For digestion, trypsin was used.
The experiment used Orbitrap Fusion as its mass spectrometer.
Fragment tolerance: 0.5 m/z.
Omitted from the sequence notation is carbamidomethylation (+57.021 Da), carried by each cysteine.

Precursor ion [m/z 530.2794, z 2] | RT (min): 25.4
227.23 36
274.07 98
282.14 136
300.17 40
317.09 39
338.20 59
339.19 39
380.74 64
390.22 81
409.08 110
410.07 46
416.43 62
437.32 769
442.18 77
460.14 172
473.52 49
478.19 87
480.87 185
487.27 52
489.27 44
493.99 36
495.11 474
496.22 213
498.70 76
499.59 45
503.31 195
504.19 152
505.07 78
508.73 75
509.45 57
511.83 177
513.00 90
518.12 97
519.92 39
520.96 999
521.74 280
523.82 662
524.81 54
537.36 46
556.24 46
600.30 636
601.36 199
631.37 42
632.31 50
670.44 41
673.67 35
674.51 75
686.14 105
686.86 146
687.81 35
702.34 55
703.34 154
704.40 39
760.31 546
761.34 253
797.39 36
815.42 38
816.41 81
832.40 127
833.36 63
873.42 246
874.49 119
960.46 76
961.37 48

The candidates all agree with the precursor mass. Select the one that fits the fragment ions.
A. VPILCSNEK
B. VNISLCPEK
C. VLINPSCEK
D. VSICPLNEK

D
Matched b and y ions by option: 4 for A, 3 for B, 3 for C and 12 for D.

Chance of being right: 99%
Marked peaks:
* 520.96 = parent-H2O(2+)
* 437.32 = y7(2+)
* 600.30 = y5
* 760.31 = y6
* 761.34 = y6+i
* 873.42 = y7
* 601.36 = y5+i
* 503.31 = y4
* 480.87 = y8(2+)
* 460.14 = b4
* 282.14 = b3-H2O
* 874.49 = y7+i
* 390.22 = y3
* 442.18 = b4-H2O
* 960.46 = y8
* 380.74 = y6(2+)
* 961.37 = y8+i
* 670.44 = b6
* 300.17 = b3